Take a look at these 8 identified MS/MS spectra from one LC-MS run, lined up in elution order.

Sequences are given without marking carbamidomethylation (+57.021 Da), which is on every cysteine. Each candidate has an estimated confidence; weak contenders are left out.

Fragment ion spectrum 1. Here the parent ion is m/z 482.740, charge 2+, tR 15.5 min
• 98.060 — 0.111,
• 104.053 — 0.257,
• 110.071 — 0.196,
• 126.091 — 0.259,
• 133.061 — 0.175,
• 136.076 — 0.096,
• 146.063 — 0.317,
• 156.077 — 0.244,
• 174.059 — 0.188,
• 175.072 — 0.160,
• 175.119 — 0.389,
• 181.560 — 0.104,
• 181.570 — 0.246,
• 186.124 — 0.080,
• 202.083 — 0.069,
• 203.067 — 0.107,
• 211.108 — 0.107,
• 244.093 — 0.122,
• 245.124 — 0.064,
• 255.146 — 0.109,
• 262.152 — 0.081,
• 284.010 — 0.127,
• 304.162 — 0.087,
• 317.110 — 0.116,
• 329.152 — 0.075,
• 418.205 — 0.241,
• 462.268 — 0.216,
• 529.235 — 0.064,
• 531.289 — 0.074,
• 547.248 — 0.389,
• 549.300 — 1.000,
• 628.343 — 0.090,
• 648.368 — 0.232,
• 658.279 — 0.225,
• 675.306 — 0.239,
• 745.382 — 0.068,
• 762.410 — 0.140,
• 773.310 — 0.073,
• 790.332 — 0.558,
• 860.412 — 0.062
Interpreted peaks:
175.119 y1+
262.152 y2+
462.268 y4+
549.300 y5+
648.368 y6+
762.410 y7+
203.067 b2+
317.110 b3+
245.124 y2-NH3+
531.289 y5-H2O+
745.382 y7-NH3+
175.072 a2+
Potential peptides:
- DSNVSSLSR 99%

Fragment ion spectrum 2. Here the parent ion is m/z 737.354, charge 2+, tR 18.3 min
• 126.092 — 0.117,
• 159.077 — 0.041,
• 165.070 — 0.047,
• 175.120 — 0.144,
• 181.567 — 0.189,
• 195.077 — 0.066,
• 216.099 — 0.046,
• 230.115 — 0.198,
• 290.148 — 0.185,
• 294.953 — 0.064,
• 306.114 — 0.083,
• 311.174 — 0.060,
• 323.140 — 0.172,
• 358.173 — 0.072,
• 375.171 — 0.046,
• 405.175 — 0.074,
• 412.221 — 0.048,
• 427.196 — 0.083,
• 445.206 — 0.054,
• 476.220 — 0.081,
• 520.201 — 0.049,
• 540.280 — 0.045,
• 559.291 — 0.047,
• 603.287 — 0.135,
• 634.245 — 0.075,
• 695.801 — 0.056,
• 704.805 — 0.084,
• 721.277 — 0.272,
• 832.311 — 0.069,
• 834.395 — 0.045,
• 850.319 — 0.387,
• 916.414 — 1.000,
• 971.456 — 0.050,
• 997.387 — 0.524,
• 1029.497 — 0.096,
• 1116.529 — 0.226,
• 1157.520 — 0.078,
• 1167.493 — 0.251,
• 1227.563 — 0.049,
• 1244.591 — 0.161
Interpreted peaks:
175.120 y1+
290.148 y2+
603.287 y5+
916.414 y8+
1029.497 y9+
1116.529 y10+
1244.591 y11+
230.115 b2+
358.173 b3+
445.206 b4+
1227.563 y11-NH3+
427.196 b4-H2O+
540.280 b5-H2O+
216.099 int QS
Potential peptides:
- TQQSLPTDAQNDR 99%

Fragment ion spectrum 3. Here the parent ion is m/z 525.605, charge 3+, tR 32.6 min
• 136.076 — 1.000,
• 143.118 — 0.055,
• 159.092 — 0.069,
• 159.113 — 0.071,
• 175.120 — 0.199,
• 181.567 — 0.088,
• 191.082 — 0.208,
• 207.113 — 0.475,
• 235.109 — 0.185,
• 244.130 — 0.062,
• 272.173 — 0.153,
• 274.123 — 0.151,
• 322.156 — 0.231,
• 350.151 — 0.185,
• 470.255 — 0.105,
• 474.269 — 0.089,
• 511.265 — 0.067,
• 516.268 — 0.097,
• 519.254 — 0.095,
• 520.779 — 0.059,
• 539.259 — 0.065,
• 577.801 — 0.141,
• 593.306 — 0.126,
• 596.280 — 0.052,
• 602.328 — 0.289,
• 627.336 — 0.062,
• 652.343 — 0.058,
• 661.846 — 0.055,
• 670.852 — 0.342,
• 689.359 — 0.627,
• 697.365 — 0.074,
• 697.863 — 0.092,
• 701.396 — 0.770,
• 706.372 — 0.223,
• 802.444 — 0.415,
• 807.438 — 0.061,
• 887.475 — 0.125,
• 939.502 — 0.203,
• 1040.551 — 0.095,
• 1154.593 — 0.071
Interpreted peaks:
175.120 y1+
519.254 y4+
689.359 y6+
802.444 y7+
939.502 y8+
470.255 y8++
1040.551 y9+
520.779 y9++
1154.593 y10+
577.801 y10++
627.336 y11++
670.852 y12++
706.372 y13++
235.109 b2+
593.306 b11++
661.846 y12-H2O++
697.365 y13-H2O++
697.863 y13-NH3++
207.113 a2+
136.076 imm(Y)
Potential peptides:
- YASVNTHLGIEQSR 99%

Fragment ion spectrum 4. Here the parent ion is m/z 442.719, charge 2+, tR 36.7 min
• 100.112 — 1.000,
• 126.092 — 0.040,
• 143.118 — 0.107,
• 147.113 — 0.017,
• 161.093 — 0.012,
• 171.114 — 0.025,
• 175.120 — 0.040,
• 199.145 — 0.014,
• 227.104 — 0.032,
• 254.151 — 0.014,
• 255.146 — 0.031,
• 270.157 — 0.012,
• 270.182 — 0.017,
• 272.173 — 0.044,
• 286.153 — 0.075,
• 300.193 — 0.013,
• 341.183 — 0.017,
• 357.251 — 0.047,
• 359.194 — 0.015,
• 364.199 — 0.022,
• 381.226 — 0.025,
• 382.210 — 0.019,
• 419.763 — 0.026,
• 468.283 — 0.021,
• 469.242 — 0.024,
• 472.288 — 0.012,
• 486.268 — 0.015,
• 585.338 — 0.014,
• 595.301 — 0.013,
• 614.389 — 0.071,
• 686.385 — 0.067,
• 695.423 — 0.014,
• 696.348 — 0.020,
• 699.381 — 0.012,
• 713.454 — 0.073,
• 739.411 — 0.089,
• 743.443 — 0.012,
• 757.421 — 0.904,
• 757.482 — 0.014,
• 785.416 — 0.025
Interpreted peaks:
175.120 y1+
595.301 y4+
696.348 y5+
161.093 a2+
Potential peptides:
- TSTSFWR 90%

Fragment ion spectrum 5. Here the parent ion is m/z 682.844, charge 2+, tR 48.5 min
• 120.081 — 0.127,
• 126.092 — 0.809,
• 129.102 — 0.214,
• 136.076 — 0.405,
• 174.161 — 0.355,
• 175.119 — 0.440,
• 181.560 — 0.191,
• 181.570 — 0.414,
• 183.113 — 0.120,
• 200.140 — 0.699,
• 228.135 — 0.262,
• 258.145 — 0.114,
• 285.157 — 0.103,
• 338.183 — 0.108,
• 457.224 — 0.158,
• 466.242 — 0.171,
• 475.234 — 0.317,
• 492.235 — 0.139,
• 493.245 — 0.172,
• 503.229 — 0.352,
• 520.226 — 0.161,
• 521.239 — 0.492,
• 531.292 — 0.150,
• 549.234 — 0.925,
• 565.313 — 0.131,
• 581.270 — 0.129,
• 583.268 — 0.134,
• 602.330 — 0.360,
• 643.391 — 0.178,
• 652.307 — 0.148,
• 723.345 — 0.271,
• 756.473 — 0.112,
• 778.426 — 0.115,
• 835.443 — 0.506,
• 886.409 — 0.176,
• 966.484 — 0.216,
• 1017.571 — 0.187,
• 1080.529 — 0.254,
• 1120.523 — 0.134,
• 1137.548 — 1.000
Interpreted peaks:
175.119 y1+
338.183 y2+
565.313 y4+
778.426 y6+
835.443 y7+
966.484 y8+
1080.529 y9+
1137.548 y10+
228.135 b2+
285.157 b3+
475.234 y8-NH3++
1120.523 y10-NH3+
200.140 a2+
136.076 imm(Y)
Potential peptides:
- NLGNMGNVNLYR 99%

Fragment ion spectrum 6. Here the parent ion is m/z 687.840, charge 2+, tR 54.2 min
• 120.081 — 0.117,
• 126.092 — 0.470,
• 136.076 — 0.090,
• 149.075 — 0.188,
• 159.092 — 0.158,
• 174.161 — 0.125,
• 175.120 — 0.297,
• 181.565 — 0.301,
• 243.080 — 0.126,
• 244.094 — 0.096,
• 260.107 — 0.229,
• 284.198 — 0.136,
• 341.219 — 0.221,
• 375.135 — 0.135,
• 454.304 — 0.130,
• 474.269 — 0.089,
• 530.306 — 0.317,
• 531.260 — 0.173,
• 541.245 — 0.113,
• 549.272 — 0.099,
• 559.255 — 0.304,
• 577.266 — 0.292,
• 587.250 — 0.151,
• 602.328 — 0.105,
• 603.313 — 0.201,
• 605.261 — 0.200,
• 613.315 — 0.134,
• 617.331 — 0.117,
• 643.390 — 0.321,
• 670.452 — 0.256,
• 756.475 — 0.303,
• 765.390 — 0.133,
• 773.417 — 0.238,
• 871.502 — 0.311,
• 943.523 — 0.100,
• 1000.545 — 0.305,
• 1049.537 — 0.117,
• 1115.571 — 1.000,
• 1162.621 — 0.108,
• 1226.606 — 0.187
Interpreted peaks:
175.120 y1+
530.306 y4+
643.390 y5+
756.475 y6+
871.502 y7+
1000.545 y8+
1115.571 y9+
260.107 b2+
375.135 b3+
1226.606 y10-NH3+
613.315 y10-H2O++
243.080 b2-NH3+
244.094 int QD
341.219 int LLN
Potential peptides:
- MQDEDLLNQIR 99%

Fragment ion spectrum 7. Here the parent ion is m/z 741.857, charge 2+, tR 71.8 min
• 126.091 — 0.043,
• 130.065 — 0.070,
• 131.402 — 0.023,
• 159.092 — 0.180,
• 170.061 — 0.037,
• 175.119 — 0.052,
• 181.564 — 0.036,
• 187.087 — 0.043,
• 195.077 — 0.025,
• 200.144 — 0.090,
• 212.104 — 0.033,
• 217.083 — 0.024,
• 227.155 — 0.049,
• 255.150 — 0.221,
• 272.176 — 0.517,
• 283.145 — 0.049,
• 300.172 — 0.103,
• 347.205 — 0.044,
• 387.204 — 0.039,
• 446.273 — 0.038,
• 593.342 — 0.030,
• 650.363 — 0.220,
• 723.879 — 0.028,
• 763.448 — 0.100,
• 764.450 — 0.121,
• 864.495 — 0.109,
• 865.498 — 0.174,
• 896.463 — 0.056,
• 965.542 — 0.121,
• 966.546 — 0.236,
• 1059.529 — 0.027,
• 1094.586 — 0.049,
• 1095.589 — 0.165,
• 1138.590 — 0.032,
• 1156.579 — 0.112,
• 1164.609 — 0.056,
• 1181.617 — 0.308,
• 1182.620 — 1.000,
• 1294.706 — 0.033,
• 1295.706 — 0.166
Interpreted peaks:
175.119 y1+
896.463 y8+
1059.529 y9+
1156.579 y10+
212.104 b2+
195.077 b2-NH3+
Potential peptides:
- NPDPYGFEGIFAR 90%

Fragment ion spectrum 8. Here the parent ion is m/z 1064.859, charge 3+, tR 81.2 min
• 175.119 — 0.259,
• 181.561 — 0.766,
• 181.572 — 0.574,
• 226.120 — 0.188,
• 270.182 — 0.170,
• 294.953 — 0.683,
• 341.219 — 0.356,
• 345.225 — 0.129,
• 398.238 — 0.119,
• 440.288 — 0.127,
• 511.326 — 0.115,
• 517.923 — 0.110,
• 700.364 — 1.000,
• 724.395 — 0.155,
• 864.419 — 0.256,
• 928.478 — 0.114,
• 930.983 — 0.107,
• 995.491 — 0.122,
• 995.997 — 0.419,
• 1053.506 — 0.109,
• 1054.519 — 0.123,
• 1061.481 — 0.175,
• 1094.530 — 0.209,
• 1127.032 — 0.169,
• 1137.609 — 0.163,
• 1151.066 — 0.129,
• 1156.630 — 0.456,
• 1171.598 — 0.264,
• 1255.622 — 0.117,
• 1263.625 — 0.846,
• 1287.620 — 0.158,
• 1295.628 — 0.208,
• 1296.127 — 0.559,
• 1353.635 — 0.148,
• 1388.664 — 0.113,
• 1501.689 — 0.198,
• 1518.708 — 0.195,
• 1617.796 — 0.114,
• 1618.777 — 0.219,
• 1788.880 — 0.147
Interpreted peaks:
175.119 y1+
1137.609 y9+
724.395 y12++
930.983 y15++
995.491 y16++
1295.628 y21++
1388.664 y23++
270.182 b3+
700.364 b7+
1263.625 y21-CH4SO++
1518.708 b14-CH4SO+
341.219 int QIV
1296.127 y21++ M+1
Potential peptides:
- VGLFADPQIM[+15.9949]DEYSYPGRPQIVNYFTR 90%

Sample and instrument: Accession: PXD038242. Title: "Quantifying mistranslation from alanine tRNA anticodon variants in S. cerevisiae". Material from Saccharomyces cerevisiae was analysed. Bead-beating lysis, reduction/alkylation, LysC digestion (or Sulfo-NHS acetylation plus trypsin for Lys variants), C18 stage-tip desalting; C18 nanoLC 95-min gradient, Orbitrap Eclipse data-dependent HCD MS/MS. The proteins were cleaved with trypsin. Note that the data were acquired on Orbitrap Eclipse with HCD fragmentation.